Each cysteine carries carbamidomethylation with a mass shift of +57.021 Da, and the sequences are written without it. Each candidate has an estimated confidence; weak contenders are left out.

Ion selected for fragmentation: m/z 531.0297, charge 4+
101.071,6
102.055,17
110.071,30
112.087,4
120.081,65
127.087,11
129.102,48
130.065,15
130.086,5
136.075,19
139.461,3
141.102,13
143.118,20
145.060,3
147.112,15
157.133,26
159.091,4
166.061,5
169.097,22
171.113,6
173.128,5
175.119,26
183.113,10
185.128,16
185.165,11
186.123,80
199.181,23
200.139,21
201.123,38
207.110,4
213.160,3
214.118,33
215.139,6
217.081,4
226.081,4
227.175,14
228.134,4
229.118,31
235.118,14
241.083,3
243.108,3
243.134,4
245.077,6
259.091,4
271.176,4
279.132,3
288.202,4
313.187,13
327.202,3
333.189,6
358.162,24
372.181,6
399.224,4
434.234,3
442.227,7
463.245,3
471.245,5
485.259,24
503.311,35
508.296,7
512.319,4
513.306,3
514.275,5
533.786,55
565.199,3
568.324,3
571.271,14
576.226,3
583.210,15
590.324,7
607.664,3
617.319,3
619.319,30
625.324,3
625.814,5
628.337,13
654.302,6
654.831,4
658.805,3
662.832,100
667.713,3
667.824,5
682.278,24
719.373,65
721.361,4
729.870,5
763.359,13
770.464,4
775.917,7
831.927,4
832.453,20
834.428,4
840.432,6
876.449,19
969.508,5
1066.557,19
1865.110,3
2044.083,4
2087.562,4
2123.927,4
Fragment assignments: 175.119 -> y1; 333.189 -> y3; 590.324 -> y5; 719.373 -> y6; 832.453 -> y7; 969.508 -> y8; 485.259 -> y8^2; 1066.557 -> y9; 533.786 -> y9^2; 619.319 -> y11^2; 662.832 -> y12^2; 775.917 -> y14^2; 840.432 -> y15^2; 214.118 -> b2; 313.187 -> b3; 442.227 -> b4; 571.271 -> b5; 831.927 -> y15-NH3^2; 186.123 -> a2; 145.060 -> int SG; 173.128 -> int LS-CO; 183.113 -> int LS-H2O; 199.181 -> int LL-CO; 201.123 -> int LS; 215.139 -> int EL-CO; 217.081 -> int ES; 227.175 -> int LL; 229.118 -> int VE; 235.118 -> int PH; 241.083 -> int EE-H2O; 243.134 -> int EL; 259.091 -> int EE; 358.162 -> int VEE; 471.245 -> int VEEL; 102.055 -> immonium E; 110.071 -> immonium H; 112.087 -> immonium R-NH3
Matches:
1) NVVEELLSGNPHIEKESAR: 99%
Chemical formula: C90H149N27O32
Precursor error: +1.6 ppm
Cleavages seen: 13 of 18
Organism: Homo sapiens
Measured neutral mass: 2120.090 Da
Residues the ladder does not order: N1-V2, G9-N10, K15-E16, S17-A18

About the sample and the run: The biological material was derived from Homo sapiens. The sample: material: ejaculated spermatozoa. Protein digestion was performed with trypsin. The technique used to fragment the peptides was HCD.